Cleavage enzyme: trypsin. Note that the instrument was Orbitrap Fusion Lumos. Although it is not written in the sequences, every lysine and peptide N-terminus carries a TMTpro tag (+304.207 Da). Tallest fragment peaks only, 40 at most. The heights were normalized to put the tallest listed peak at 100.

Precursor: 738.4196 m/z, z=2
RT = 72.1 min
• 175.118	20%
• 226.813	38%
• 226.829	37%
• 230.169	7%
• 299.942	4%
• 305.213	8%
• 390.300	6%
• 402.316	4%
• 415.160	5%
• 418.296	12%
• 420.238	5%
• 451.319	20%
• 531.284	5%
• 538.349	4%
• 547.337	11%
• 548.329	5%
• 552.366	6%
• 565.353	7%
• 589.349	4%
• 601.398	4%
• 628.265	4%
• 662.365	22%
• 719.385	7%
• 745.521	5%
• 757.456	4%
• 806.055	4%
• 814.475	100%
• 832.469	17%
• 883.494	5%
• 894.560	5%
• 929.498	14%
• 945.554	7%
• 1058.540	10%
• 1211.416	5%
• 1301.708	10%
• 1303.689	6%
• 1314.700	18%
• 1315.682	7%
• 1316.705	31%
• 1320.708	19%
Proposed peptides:
1. IEN[Deamidated]GLLQIDR - high
Modifications: deamidation on N3; Formula: C58[13C]7H111N15[15N]2O21; Precursor error: -4.7 ppm; Explained intensity: 49%; Protein's organism: Bdellovibrio bacteriovorus; Precursor neutral mass: 1474.825 Da; Order not shown by the fragments: Q7-D9
Peak identities:
m/z 814.475: y7
m/z 662.365: b3
m/z 175.118: y1
m/z 832.469: b5
m/z 929.498: y8
m/z 418.296: b1
m/z 547.337: b2
m/z 1058.540: y9
m/z 1301.708: b9
m/z 305.213: tag ion
m/z 945.554: b6
m/z 719.385: b4
m/z 390.300: a1
m/z 531.284: y4
m/z 757.456: y6